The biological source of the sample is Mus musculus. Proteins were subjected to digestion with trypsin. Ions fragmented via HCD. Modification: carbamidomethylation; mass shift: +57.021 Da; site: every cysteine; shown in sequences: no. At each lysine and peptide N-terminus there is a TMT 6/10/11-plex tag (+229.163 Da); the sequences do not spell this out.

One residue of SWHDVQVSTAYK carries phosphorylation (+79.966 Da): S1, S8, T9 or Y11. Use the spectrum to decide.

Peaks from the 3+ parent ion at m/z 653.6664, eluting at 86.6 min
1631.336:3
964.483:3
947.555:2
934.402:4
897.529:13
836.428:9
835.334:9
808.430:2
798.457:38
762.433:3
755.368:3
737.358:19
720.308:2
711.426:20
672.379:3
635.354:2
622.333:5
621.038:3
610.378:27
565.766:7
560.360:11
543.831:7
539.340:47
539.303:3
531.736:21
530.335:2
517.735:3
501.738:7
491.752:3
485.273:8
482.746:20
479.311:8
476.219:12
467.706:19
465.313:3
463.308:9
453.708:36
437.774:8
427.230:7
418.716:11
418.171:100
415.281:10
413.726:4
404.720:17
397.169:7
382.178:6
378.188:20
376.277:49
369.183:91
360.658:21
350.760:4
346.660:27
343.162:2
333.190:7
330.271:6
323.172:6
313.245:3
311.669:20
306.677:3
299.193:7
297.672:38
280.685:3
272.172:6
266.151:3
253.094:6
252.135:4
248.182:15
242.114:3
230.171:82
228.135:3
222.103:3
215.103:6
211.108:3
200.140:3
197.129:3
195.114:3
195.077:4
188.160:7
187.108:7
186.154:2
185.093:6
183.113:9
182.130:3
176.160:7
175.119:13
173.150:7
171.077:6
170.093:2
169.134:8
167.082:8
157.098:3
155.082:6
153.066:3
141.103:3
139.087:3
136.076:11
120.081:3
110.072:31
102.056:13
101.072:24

The modification is assigned to S1: S(ph)WHDVQVSTAYK. When tested against b3^2 at 360.658, b4^2 at 418.171 and y5 at 798.457, the placement at S1 holds and the placement at S8 does not. b3^2 at 360.658, b4^2 at 418.171 and y5 at 798.457 will fit S1 but will not fit T9. ion(s): b4^2 at 418.171, y2 at 539.340 and y5 at 798.457 | fits: S1 | does not fit: Y11.

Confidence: 0.99
Fragment ions: Imm-Q (101.072), Imm-H (110.072), Imm-Y (136.076), int(VS) (187.108), int(VQ-CO) (200.140), int(DV) (215.103), int(VQ) (228.135), tag ion (230.171), int(HD) (253.094), b3-H3PO4^2 (311.669), int(DVQ) (343.162), b3^2 (360.658), b4-H3PO4^2 (369.183), y1 (376.277), b1 (397.169), b4^2 (418.171), b5-H3PO4^2 (418.716), b5^2 (467.706), b6-H3PO4^2 (482.746), b2-H3PO4 (485.273), b6^2 (531.736), y2 (539.340), y3 (610.378), b3-H3PO4 (622.333), y4 (711.426), b3 (720.308), b4-H3PO4 (737.358), y5 (798.457), b4 (835.334), b5-H3PO4 (836.428), y6 (897.529), b5 (934.402), b6-H3PO4 (964.483)